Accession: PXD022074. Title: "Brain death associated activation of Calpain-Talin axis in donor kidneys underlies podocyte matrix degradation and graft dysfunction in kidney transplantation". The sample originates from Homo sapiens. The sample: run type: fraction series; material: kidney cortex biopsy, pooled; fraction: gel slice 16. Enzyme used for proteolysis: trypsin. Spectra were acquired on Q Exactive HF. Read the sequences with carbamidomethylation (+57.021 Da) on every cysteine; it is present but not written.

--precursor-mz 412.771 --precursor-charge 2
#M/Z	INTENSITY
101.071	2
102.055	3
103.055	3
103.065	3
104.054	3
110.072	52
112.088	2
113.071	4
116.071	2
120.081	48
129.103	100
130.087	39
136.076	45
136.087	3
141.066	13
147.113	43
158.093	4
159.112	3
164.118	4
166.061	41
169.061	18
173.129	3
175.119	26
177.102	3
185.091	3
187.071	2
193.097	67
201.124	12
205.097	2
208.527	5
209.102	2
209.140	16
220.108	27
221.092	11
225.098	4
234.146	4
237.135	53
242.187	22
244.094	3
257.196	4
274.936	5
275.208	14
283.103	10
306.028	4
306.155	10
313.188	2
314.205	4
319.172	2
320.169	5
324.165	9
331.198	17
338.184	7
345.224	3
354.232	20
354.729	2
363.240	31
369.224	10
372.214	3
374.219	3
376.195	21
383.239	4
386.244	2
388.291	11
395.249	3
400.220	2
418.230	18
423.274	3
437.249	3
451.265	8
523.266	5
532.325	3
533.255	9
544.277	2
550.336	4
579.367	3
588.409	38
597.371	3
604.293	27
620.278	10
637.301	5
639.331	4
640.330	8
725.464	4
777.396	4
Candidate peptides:
1. VHSILKK (prob. 0.99)
PTMs: none
Chemical formula: C38H69N11O9
Calculated mass: 823.5280 Da
Cleavages seen: 6 of 6
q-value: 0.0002
Neutral mass: 823.527 Da
Residues whose order the peaks leave open: none
Ion assignments:
110.072	immonium H
129.103	y1-H2O
130.087	y1-NH3
147.113	y1
209.140	a2
237.135	b2
257.196	y2-H2O
275.208	y2
306.155	b3-H2O
314.205	internal-SIL
320.169	internal-HSI-H2O
324.165	b3
338.184	internal-HSI
354.232	y6-H2O^2+
354.729	y6-NH3^2+
363.240	y6^2+
388.291	y3
437.249	b4
451.265	internal-HSIL
532.325	b5-H2O
550.336	b5
588.409	y5
725.464	y6